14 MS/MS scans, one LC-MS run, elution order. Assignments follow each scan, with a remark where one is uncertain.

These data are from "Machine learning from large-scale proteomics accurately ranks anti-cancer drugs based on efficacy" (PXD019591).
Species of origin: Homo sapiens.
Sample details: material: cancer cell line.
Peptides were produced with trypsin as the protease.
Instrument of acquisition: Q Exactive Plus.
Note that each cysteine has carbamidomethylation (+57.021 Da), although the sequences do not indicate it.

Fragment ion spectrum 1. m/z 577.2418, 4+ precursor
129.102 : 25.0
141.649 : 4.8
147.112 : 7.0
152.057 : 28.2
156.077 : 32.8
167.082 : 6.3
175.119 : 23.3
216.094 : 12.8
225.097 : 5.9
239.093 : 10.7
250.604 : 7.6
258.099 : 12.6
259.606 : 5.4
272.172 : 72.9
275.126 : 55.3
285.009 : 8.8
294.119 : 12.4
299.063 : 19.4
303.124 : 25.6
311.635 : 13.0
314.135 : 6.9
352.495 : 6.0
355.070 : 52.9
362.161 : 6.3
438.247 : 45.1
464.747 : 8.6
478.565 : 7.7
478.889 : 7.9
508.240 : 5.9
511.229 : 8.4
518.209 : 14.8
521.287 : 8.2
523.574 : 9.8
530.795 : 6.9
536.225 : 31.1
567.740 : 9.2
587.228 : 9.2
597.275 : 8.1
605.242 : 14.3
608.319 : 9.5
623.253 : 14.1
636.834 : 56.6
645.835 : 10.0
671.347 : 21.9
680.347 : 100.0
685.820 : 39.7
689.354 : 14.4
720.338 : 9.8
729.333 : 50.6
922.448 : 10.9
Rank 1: HHSSS[+79.9663]SQSGSSIQRHSPS[+79.9663]PR (prob. 0.35); else HHSS[+79.9663]SSQSGSSIQRHSPS[+79.9663]PR (prob. 0.30); else HHSSSSQSGSSIQRHS[+79.9663]PS[+79.9663]PR (prob. 0.15); else HHSSSS[+79.9663]QSGSSIQRHSPS[+79.9663]PR (prob. 0.10)
The fragments leave the site open.
Fragment ions, taking the likeliest candidate: {"y1": 175.119, "y2": 272.172, "y4": 536.225, "y5": 623.253, "b2": 275.126, "b3": 362.161, "b4²⁺": 225.097, "y4-H3PO4": 438.247, "y12-H3PO4²⁺": 645.835, "y12-H2O²⁺": 685.820, "y13-H3PO4²⁺": 689.354, "y13-H2O²⁺": 729.333, "b4-H2O²⁺": 216.094, "b5-H3PO4": 518.209, "b5-H3PO4²⁺": 259.606, "b6-H3PO4": 605.242, "b6-H3PO4²⁺": 303.124}

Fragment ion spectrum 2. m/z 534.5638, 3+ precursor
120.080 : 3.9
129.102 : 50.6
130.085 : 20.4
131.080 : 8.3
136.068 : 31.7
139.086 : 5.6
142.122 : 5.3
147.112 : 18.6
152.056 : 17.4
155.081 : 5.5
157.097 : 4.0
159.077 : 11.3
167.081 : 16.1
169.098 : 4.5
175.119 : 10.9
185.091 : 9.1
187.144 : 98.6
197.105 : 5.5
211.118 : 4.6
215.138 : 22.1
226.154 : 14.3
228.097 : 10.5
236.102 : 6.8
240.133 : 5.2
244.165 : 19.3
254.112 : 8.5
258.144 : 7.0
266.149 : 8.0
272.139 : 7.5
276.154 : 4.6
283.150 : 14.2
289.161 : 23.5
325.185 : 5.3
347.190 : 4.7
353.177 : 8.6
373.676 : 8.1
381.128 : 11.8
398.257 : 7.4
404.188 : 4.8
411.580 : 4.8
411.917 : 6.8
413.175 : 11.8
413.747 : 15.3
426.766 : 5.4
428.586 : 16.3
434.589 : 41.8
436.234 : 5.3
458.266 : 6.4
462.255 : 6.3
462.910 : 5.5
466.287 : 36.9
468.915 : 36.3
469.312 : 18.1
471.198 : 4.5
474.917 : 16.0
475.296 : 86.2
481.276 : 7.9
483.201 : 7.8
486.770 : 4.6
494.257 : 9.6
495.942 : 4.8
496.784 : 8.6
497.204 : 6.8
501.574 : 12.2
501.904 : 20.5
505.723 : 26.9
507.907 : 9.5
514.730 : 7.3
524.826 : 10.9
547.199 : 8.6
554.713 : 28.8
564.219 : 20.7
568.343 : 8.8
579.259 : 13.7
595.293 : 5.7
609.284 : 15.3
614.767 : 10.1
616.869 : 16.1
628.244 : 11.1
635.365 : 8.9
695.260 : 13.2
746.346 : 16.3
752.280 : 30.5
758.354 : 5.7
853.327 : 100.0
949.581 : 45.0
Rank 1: GRS[+79.9663]PSQYHDFAEK (prob. 0.98)
Backbone bonds with an ion: 7 of 12
Fragment ions: {"y1": 147.112, "y2": 276.154, "y3": 347.190, "y4": 494.257, "y5": 609.284, "y6": 746.346, "y6²⁺": 373.676, "b3": 381.128, "b8²⁺": 497.204, "b9²⁺": 554.713, "b10²⁺": 628.244, "y1-H2O": 129.102, "y1-NH3": 130.085, "y2-H2O": 258.144, "b2-NH3": 197.105, "b3-H3PO4": 283.150, "b5-H2O": 547.199, "b6-H3PO4": 595.293, "b7-H3PO4": 758.354, "b9-H3PO4²⁺": 505.723, "b10-H3PO4²⁺": 579.259, "prec-H3PO4³⁺": 501.904, "internal HDFA": 471.198, "imm F": 120.080}

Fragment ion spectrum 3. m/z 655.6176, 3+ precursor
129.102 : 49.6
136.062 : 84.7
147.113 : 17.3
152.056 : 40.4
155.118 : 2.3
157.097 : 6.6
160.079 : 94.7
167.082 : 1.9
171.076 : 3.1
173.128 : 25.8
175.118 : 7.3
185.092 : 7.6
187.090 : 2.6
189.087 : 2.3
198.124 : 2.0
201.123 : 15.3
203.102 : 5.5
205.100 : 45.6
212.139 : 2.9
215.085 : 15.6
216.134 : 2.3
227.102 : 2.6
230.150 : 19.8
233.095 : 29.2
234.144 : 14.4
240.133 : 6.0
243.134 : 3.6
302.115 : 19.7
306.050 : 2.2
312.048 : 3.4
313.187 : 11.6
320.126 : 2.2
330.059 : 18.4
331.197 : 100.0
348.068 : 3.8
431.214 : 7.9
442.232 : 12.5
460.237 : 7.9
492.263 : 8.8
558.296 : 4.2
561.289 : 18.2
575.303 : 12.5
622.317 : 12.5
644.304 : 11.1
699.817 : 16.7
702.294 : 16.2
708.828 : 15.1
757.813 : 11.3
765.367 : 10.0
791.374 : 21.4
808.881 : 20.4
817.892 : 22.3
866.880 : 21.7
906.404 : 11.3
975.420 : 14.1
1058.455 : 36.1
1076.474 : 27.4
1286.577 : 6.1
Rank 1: MTSLETKTS[+79.9663]DTETEPSK (prob. 0.90); else MTSLETKT[+79.9663]SDTETEPSK (prob. 0.10)
The fragments leave the site open.
Backbone bonds with an ion: 10 of 16
Fragment ions, taking the likeliest candidate: {"y1": 147.113, "y2": 234.144, "y3": 331.197, "y4": 460.237, "y5": 561.289, "y7": 791.374, "y8": 906.404, "y12²⁺": 702.294, "y15²⁺": 866.880, "b2": 233.095, "b3": 320.126, "y1-H2O": 129.102, "y2-H2O": 216.134, "y3-H2O": 313.187, "y3-H2O²⁺": 157.097, "y4-H2O": 442.232, "y9-H3PO4": 975.420, "y13-H2O²⁺": 757.813, "y15-H3PO4²⁺": 817.892, "b2-H2O": 215.085, "b3-H2O": 302.115, "a2": 205.100, "internal PS-H2O": 167.082, "internal TS-H2O": 171.076, "internal SL-CO": 173.128, "internal PS": 185.092, "internal TS": 189.087, "internal SL": 201.123, "internal TK-H2O": 212.139, "internal EP": 227.102, "internal TK": 230.150, "internal LE": 243.134, "internal TSLE": 431.214}

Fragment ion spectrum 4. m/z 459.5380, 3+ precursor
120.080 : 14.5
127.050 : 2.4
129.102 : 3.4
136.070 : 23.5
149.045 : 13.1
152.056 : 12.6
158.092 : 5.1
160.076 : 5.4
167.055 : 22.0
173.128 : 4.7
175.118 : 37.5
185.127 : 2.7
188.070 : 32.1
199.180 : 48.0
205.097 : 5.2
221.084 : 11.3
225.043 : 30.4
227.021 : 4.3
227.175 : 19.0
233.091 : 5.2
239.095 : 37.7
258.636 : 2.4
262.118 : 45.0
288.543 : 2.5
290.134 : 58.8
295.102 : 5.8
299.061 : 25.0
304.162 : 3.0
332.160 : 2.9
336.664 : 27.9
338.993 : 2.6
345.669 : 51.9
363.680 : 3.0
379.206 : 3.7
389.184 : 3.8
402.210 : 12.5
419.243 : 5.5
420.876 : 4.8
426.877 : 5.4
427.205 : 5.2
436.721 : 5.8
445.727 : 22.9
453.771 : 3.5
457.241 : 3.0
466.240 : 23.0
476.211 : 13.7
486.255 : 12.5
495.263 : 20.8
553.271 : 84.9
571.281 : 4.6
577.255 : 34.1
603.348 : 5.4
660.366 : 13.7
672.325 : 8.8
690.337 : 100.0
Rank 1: GS[+79.9663]YVSIHSSGFR (prob. 0.95)
Backbone bonds with an ion: 8 of 11
Fragment ions: {"y1": 175.118, "y3": 379.206, "y4": 466.240, "y5": 553.271, "y6": 690.337, "y6²⁺": 345.669, "y7²⁺": 402.210, "y8²⁺": 445.727, "y9²⁺": 495.263, "y1-NH3": 158.092, "y6-H2O": 672.325, "y6-H2O²⁺": 336.664, "y8-H2O²⁺": 436.721, "y9-H2O²⁺": 486.255, "b2-H3PO4": 127.050, "b4-H3PO4": 389.184, "b5-H3PO4": 476.211, "b7-H3PO4²⁺": 363.680, "prec-H3PO4³⁺": 426.877, "internal GF": 205.097, "imm F": 120.080}

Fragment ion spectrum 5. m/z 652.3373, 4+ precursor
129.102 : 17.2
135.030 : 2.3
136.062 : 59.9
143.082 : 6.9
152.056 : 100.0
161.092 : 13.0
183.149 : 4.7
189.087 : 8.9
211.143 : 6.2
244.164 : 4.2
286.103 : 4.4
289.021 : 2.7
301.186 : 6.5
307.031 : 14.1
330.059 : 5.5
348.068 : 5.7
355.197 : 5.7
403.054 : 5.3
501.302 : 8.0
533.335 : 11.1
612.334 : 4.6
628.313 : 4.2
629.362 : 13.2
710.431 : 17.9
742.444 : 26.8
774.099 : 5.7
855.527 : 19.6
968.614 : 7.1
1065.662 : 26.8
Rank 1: TSS[+79.9663]SETEEKKPEKPLILQSLGPK (prob. 0.35); else TSSS[+79.9663]ETEEKKPEKPLILQSLGPK (prob. 0.30); else TSSSET[+79.9663]EEKKPEKPLILQSLGPK (prob. 0.15); else none of these (prob. 0.20)
The fragments leave the site open.
Fragment ions, taking the likeliest candidate: {"y2": 244.164, "y3": 301.186, "y5": 501.302, "y6": 629.362, "y7": 742.444, "y8": 855.527, "y9": 968.614, "y10": 1065.662, "y10²⁺": 533.335, "y13²⁺": 710.431, "b2": 189.087, "y1-H2O": 129.102, "y6-NH3": 612.334, "a2": 161.092, "internal PL-CO": 183.149, "internal PL": 211.143, "internal KPE": 355.197}

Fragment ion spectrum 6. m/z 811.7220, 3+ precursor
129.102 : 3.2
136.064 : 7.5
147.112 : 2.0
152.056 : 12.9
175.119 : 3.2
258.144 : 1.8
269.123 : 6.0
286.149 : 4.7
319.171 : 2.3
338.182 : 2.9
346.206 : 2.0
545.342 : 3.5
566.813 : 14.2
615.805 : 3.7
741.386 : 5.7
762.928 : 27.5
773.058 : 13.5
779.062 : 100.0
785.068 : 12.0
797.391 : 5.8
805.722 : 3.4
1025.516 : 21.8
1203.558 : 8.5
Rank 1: ERPSSAIYPSDSFRQS[+79.9663]LLGSR (prob. 0.65); else ERPSSAIYPSDS[+79.9663]FRQSLLGSR (prob. 0.25)
The fragments leave the site open.
Fragment ions, taking the likeliest candidate: {"y1": 175.119, "y3": 319.171, "y5": 545.342, "y10²⁺": 615.805, "b2": 286.149, "b7": 741.386, "b11": 1203.558, "b14²⁺": 797.391, "y10-H3PO4²⁺": 566.813, "y19-H3PO4²⁺": 1025.516, "b2-NH3": 269.123, "prec-H3PO4³⁺": 779.062, "prec-H2O³⁺": 805.722, "internal LGS": 258.144}

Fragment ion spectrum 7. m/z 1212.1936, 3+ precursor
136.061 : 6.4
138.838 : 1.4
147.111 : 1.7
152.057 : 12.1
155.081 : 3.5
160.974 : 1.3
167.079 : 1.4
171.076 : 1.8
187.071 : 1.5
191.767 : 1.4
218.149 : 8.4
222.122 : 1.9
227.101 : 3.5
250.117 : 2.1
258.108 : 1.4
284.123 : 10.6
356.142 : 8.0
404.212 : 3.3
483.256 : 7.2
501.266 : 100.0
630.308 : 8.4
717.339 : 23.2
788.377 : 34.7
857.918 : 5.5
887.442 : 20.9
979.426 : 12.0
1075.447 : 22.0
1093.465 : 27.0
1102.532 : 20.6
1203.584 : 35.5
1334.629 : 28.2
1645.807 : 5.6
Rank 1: ENENIHNQNPEELCTS[+79.9663]PTLMTSQVASEPGEAK (prob. 0.85); else none of these (prob. 0.15)
Backbone bonds with an ion: 14 of 31
Fragment ions: {"y1": 147.111, "y2": 218.149, "y4": 404.212, "y5": 501.266, "y6": 630.308, "y7": 717.339, "y8": 788.377, "y9": 887.442, "y11": 1102.532, "y12": 1203.584, "y13": 1334.629, "y16": 1645.807, "b8": 979.426, "b9": 1093.465, "y5-H2O": 483.256, "y17-H3PO4²⁺": 857.918, "b9-H2O": 1075.447, "internal PG": 155.081, "internal GE": 187.071, "internal PE": 227.101, "internal GEA": 258.108, "internal EPG": 284.123, "internal PEE": 356.142}

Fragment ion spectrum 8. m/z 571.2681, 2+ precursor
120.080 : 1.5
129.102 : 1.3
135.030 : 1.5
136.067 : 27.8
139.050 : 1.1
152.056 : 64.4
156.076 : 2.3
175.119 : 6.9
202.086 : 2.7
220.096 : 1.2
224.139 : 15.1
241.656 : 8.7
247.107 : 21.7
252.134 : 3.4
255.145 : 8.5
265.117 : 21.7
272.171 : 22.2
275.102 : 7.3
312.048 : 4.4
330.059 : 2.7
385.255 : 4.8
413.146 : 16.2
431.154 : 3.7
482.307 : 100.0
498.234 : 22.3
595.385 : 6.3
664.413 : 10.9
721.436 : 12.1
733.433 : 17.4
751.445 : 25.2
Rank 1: EYSS[+79.9663]LPLPR (prob. 0.90); else EYS[+79.9663]SLPLPR (prob. 0.10)
The fragments leave the site open.
Backbone bonds with an ion: 5 of 8
Fragment ions, taking the likeliest candidate: {"y1": 175.119, "y2": 272.171, "y3": 385.255, "y4": 482.307, "y4²⁺": 241.656, "y5": 595.385, "y2-NH3": 255.145, "y6-H3PO4": 664.413, "y7-H3PO4": 751.445, "y8-NH3²⁺": 498.234, "b2-H2O": 275.102, "a2": 265.117}

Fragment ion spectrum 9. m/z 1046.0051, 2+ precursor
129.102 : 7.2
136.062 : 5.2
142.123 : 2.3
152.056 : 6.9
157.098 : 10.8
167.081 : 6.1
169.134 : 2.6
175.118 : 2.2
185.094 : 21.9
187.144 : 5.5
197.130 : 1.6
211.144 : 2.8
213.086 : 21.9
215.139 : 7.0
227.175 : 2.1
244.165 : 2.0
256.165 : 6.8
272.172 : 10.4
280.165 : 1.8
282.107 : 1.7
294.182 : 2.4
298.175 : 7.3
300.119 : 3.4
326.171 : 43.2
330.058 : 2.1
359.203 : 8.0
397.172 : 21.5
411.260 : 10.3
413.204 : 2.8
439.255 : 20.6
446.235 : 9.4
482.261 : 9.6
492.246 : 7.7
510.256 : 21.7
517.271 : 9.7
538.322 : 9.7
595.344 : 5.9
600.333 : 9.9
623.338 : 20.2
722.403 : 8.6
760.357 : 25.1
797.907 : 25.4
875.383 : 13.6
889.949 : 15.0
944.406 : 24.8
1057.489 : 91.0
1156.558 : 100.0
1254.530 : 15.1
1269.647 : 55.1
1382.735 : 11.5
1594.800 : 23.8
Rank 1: LTPSPDIIVLS[+79.9663]DNEASSPR (prob. 0.99)
Backbone bonds with an ion: 9 of 18
Fragment ions: {"y1": 175.118, "y2": 272.172, "y3": 359.203, "y4": 446.235, "y5": 517.271, "y7": 760.357, "y8": 875.383, "y11": 1254.530, "b2": 215.139, "y9-H3PO4": 944.406, "y10-H3PO4": 1057.489, "y11-H3PO4": 1156.558, "y12-H3PO4": 1269.647, "y13-H3PO4": 1382.735, "y15-H3PO4": 1594.800, "y15-H3PO4²⁺": 797.907, "y17-H3PO4²⁺": 889.949, "b2-H2O": 197.130, "b3-H2O": 294.182, "a2": 187.144, "internal PD": 213.086, "internal II": 227.175, "internal SPD-H2O": 282.107, "internal SPD": 300.119, "internal PDI": 326.171, "internal PSPD": 397.172, "internal SPDI": 413.204, "internal PDII": 439.255, "internal PSPDI": 510.256, "internal PDIIV": 538.322, "internal PSPDII": 623.338}

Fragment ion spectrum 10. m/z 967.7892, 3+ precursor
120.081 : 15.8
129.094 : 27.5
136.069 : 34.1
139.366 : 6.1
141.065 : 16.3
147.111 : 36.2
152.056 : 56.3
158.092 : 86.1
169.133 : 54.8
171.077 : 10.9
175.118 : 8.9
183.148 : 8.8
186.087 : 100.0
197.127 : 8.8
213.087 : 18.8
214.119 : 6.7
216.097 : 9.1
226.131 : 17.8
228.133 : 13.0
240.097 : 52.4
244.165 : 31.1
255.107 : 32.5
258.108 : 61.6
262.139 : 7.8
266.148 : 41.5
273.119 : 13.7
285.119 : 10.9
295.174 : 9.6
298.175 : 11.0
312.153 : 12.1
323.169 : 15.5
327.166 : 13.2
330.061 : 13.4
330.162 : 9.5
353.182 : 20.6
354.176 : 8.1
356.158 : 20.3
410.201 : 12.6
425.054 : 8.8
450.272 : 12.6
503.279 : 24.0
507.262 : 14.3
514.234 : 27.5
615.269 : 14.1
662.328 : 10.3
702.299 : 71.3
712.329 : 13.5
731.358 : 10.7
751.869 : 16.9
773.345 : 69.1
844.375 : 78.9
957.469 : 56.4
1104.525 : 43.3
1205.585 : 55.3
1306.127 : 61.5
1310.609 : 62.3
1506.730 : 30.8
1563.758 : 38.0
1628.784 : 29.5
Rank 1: NASTSTSVINVTGS[+79.9663]PVTTFLAASTHDDK (prob. 0.75); else NASTSTS[+79.9663]VINVTGSPVTTFLAASTHDDK (prob. 0.10); else none of these (prob. 0.15)
The fragments leave the site open.
Fragment ions, taking the likeliest candidate: {"y1": 147.111, "y2": 262.139, "y4": 514.234, "y5": 615.269, "y6": 702.299, "y7": 773.345, "y8": 844.375, "y9": 957.469, "y10": 1104.525, "y11": 1205.585, "y14²⁺": 751.869, "b2": 186.087, "b3": 273.119, "y16-H3PO4": 1628.784, "y25-H2O²⁺": 1306.127, "b3-H2O": 255.107, "b4-H2O": 356.158, "a2": 158.092, "internal PV-CO": 169.133, "internal PV": 197.127, "internal NV": 214.119, "internal IN": 228.133, "internal PVT": 298.175, "imm F": 120.081}

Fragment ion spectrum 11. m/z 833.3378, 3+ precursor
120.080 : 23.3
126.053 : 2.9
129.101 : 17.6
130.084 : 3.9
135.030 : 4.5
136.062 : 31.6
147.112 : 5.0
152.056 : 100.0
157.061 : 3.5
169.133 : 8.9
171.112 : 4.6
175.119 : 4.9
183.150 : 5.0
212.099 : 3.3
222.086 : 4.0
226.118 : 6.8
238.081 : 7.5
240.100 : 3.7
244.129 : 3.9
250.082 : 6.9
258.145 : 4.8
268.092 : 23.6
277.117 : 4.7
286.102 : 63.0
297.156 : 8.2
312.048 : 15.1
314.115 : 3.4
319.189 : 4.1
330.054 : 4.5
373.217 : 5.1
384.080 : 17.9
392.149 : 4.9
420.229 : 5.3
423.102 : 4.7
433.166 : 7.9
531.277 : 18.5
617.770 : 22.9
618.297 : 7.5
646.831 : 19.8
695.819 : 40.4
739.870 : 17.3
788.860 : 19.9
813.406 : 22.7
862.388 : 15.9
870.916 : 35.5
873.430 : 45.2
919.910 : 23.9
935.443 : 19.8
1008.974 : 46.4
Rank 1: S[+79.9663]SEFEDFWRPPS[+79.9663]PSASPASEK (prob. 0.55); else SS[+79.9663]EFEDFWRPPS[+79.9663]PSASPASEK (prob. 0.40)
The fragments leave the site open.
Fragment ions, taking the likeliest candidate: {"y1": 147.112, "y5": 531.277, "y9": 873.430, "y12²⁺": 617.770, "y13²⁺": 695.819, "y14²⁺": 788.860, "y15²⁺": 862.388, "y16²⁺": 919.910, "b3": 384.080, "y1-H2O": 129.101, "y1-NH3": 130.084, "y2-H2O": 258.145, "y13-H3PO4²⁺": 646.831, "y14-H3PO4²⁺": 739.870, "y15-H3PO4²⁺": 813.406, "y16-H3PO4²⁺": 870.916, "y17-H3PO4²⁺": 935.443, "y18-H3PO4²⁺": 1008.974, "b2-H3PO4": 157.061, "b3-H3PO4": 286.102, "b4-H3PO4": 433.166, "internal EF": 277.117, "imm F": 120.080}

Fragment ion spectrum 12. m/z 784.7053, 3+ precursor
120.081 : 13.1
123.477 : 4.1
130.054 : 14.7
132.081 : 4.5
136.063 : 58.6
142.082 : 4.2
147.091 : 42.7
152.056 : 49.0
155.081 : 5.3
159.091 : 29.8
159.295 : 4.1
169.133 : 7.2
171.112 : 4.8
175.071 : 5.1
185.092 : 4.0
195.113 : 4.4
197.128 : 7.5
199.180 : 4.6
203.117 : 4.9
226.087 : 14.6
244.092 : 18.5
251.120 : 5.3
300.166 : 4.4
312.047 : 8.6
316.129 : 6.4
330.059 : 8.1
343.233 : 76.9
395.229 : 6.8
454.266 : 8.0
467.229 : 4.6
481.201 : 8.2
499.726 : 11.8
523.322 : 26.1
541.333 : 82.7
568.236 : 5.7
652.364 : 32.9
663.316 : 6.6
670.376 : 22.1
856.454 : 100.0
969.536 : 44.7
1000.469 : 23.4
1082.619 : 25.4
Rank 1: SSS[+79.9663]PSASLTENELLWEPTPVK (prob. 0.60); else SSSPSAS[+79.9663]LTENELLWEPTPVK (prob. 0.10); else SSSPS[+79.9663]ASLTENELLWEPTPVK (prob. 0.05); else SSSPSASLT[+79.9663]ENELLWEPTPVK (prob. 0.05); else none of these (prob. 0.20)
The fragments leave the site open.
Fragment ions, taking the likeliest candidate: {"y3": 343.233, "y5": 541.333, "y6": 670.376, "y7": 856.454, "y8": 969.536, "y9": 1082.619, "b2": 175.071, "y5-H2O": 523.322, "y6-H2O": 652.364, "b3-H3PO4": 244.092, "internal PV-CO": 169.133, "internal PS": 185.092, "internal PV": 197.128, "internal WE": 316.129, "internal PTPV": 395.229, "imm W": 159.091}

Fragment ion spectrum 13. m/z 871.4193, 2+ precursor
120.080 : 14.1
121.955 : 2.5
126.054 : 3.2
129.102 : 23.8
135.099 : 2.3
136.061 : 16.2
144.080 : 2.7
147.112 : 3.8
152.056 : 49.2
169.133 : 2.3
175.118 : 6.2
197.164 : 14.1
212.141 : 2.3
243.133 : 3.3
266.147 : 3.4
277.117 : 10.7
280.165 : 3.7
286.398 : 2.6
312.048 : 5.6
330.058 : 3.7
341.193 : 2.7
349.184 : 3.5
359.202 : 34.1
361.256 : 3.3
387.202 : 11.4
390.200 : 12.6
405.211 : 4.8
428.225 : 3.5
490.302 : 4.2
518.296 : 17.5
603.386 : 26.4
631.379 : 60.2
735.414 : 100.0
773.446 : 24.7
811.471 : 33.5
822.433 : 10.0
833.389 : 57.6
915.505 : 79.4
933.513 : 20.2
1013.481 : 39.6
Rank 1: KFELLPT[+79.9663]PPLS[+79.9663]PSR (prob. 0.98)
Backbone bonds with an ion: 6 of 13
Fragment ions: {"y1": 175.118, "y3": 359.202, "y7": 833.389, "b3": 405.211, "b4": 518.296, "b5": 631.379, "y3-H2O": 341.193, "y4-H3PO4": 428.225, "y7-H3PO4": 735.414, "y9-H3PO4": 1013.481, "b3-H2O": 387.202, "b7-H3PO4": 811.471, "a4": 490.302, "a5": 603.386, "prec-H3PO4²⁺": 822.433, "internal EL": 243.133, "internal FE": 277.117, "internal FEL": 390.200, "imm F": 120.080}

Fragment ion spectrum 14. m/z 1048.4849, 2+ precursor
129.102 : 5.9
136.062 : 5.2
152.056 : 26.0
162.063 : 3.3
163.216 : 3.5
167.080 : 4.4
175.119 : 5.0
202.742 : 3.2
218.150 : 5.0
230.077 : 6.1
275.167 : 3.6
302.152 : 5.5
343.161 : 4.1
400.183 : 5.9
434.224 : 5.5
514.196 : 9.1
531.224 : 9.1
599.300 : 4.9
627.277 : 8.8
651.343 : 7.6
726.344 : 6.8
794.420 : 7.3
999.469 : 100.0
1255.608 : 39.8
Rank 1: DNLGMLVWS[+79.9663]PNQNLSEAK (prob. 0.85); else DNLGMLVWSPNQNLS[+79.9663]EAK (prob. 0.05)
The fragments leave the site open.
Backbone bonds with an ion: 6 of 17
Fragment ions, taking the likeliest candidate: {"y2": 218.150, "y4": 434.224, "b2": 230.077, "b3": 343.161, "b4": 400.183, "b5": 531.224, "y1-H2O": 129.102, "y11-H3PO4": 1255.608, "b5-NH3": 514.196, "b6-NH3": 627.277, "b7-NH3": 726.344, "internal LGM": 302.152}